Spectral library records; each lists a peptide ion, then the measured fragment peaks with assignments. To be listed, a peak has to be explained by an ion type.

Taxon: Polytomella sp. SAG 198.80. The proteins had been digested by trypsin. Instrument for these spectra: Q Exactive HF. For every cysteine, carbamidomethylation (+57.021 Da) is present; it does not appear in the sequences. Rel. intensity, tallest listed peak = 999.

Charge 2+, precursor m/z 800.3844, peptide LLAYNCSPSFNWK
-----
120.0807 62 (imm(F))
129.1021 50 (y1-H2O)
136.0753 64 (imm(Y))
199.1799 98 (a2)
227.1747 137 (b2)
298.2114 62 (b3)
333.1913 32 (y2)
447.2324 131 (y3)
632.2798 63 (PSFNW internal)
760.3736 150 (y6-H2O)
778.3855 999 (y6)
847.4010 72 (y7-H2O)
865.4155 342 (y7)
1025.4590 214 (y8)
1139.4845 144 (y9)
-----
Assignment confidence: 99%

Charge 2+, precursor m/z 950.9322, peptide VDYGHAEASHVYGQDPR
-----
175.1188 26 (y1)
255.1443 16 (y2-NH3)
272.1715 542 (y2)
544.2534 91 (a5)
572.2521 100 (b5)
615.2885 53 (a6)
643.2852 88 (b6)
735.3372 99 (y6)
772.3232 130 (b7)
834.4063 57 (y7)
843.3597 104 (b8)
912.3855 68 (b9-H2O)
971.4592 77 (y8)
1039.4528 89 (a10)
1049.4526 137 (b10-H2O)
1058.4846 261 (y9)
1067.4587 160 (b10)
1129.5332 234 (y10)
1166.5299 170 (b11)
1258.5848 205 (y11)
1329.6089 611 (b12)
1629.6874 999 (b15)
-----
Assignment confidence: 99%

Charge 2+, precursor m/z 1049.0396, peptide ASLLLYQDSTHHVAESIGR
-----
254.1497 71 (b3-H2O)
272.1602 52 (b3)
357.2495 33 (a4)
367.2336 16 (b4-H2O)
385.2441 78 (b4)
432.2560 75 (y4)
470.3338 19 (a5)
498.3265 42 (b5)
561.3000 38 (y5)
632.3344 163 (y6)
710.3425 17 (y13-NH3^2)
731.4051 142 (y7)
800.3780 146 (y14^2)
856.9159 80 (y15^2)
868.4641 264 (y8)
913.4581 89 (y16^2)
970.0029 21 (y17^2)
1005.5181 197 (y9)
1013.5244 20 (y18^2)
1040.0278 79 (parent-H2O^2)
1106.5656 109 (y10)
1193.6025 407 (y11)
1211.5972 40 (b11-H2O)
1308.6279 500 (y12)
1366.6656 92 (b12)
1418.6674 225 (y13-H2O)
1436.6868 620 (y13)
1465.7250 71 (b13)
1599.7469 999 (y14)
1712.8292 509 (y15)
-----
Assignment confidence: 99%

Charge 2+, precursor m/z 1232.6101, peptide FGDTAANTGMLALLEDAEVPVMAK
-----
197.1284 26 (VP internal)
218.1504 15 (y2)
274.1039 11 (GDT internal)
316.1125 13 (EDA internal)
320.1237 40 (b3)
328.1686 40 (PVM internal)
345.1408 18 (GDTA internal)
349.1902 95 (y3)
399.2059 62 (PVMA internal)
403.1618 26 (b4-H2O)
421.1703 22 (b4)
445.1537 12 (EDAE internal)
448.2592 15 (y4)
474.1977 25 (b5-H2O)
492.2075 43 (b5)
545.3108 999 (y5)
563.2429 42 (b6)
644.3787 176 (y6)
660.2660 55 (b7-NH3)
677.2826 32 (b7)
761.3127 67 (b8-NH3)
773.4149 77 (y7)
844.4600 202 (y8)
948.3743 82 (b10-H2O)
959.4716 83 (y9)
1088.5251 296 (y10)
1132.4896 96 (b12-H2O)
1201.6086 391 (y11)
1314.6976 343 (y12)
1385.7246 409 (y13)
-----
Assignment confidence: 99%

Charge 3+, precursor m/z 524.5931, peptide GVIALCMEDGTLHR
-----
110.0714 28 (imm(H))
129.1021 113 (a2)
175.1186 43 (y1)
270.1811 24 (b3)
312.1772 29 (y2)
345.1587 34 (ALC internal)
421.1171 31 (CME internal)
425.2603 46 (y3)
550.7307 109 (y9-H2O^2)
559.7357 161 (y9^2)
583.3353 245 (y5)
680.3356 677 (y6-H2O)
698.3590 286 (y6)
827.3969 627 (y7)
958.4349 999 (y8)
1118.4647 849 (y9)
-----
Assignment confidence: 99%